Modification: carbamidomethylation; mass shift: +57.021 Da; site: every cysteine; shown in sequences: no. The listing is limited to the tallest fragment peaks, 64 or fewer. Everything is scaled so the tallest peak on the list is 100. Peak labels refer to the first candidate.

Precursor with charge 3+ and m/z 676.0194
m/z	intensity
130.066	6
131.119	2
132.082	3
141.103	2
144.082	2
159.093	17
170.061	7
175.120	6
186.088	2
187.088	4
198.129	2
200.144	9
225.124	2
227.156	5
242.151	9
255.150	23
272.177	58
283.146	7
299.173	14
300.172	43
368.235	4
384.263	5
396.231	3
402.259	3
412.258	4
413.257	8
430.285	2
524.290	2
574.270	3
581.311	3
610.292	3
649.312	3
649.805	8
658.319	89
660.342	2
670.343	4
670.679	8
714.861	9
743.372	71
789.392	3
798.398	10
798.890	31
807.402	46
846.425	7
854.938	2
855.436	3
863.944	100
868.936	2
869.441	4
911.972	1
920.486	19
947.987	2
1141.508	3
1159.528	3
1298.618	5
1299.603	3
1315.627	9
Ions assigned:
  159.093 W immonium
  175.120 y1
  186.088 int QG
  242.151 int LQ
  272.177 a2
  299.173 int LQG
  300.172 b2
  402.259 y3
  412.258 int LLQG
  413.257 b3
  524.290 b4-NH3
  574.270 y10++
  581.311 b5-NH3
  649.312 y12-H2O++
  649.805 y12-NH3++
  658.319 y12++
  660.342 y5
  670.343 precursor-NH3+++
  670.679 precursor-NH3+++ iso1
  714.861 y13++
  743.372 y14++
  789.392 y6
  798.398 y15-H2O++
  798.890 y15-NH3++
  807.402 y15++
  854.938 y16-H2O++
  855.436 y16-NH3++
  863.944 y16++
  911.972 y17-NH3++
  920.486 y17++
  1315.627 y12
First choice: WLLQGIPAGTAEEEEARR
Probability: 0.99
Modifications: none
Molecular formula: C88H140N26O29
Precursor error: +4.2 ppm
Explained intensity: 83%
Bond coverage: 11 of 17
Source protein: PALM2-AKAP2 fusion protein (PALM2AKAP2, Q9Y2D5)
Species: Homo sapiens
Neutral mass: 2025.036 Da
Order taken from the database: P7-A8, G9-E12, A16-R17

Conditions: Sampled organism(s): Homo sapiens. Digested with trypsin. How were the ions fragmented? By HCD.